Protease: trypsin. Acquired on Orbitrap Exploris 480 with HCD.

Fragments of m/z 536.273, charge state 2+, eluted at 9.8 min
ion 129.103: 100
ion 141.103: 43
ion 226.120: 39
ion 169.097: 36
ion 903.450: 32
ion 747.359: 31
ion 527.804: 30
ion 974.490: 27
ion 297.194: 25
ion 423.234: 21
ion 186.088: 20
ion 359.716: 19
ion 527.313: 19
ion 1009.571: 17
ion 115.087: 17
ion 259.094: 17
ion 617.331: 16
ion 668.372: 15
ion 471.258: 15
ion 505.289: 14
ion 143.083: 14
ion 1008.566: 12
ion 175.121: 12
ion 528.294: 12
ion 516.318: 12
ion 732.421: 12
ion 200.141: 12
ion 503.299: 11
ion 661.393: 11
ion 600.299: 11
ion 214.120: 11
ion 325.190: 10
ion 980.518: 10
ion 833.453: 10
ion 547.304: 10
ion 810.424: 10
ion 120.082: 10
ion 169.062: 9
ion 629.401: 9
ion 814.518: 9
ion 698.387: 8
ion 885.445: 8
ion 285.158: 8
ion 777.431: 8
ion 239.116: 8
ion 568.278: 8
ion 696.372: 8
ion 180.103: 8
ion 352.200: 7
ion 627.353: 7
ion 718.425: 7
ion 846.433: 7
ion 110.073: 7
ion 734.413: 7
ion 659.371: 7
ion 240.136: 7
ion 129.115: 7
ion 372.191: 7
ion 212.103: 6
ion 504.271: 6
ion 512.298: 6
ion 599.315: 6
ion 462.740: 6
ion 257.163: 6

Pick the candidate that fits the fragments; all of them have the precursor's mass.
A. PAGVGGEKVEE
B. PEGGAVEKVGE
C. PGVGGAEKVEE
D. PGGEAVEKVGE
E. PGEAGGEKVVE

PAGVGGEKVEE, choice A.

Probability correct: 99%
Fragment annotation:
- 141.103: a2
- 169.097: b2
- 214.120: int(GVG)
- 226.120: b3
- 259.094: y2-H2O
- 285.158: int(AGVG)
- 297.194: a4
- 325.190: b4
- 372.191: int(GGEK)
- 462.740: b10++
- 504.271: y4
- 568.278: b7
- 696.372: b8
- 747.359: y7
- 777.431: b9-H2O
- 846.433: y8
- 885.445: y9-H2O
- 903.450: y9
- 974.490: y10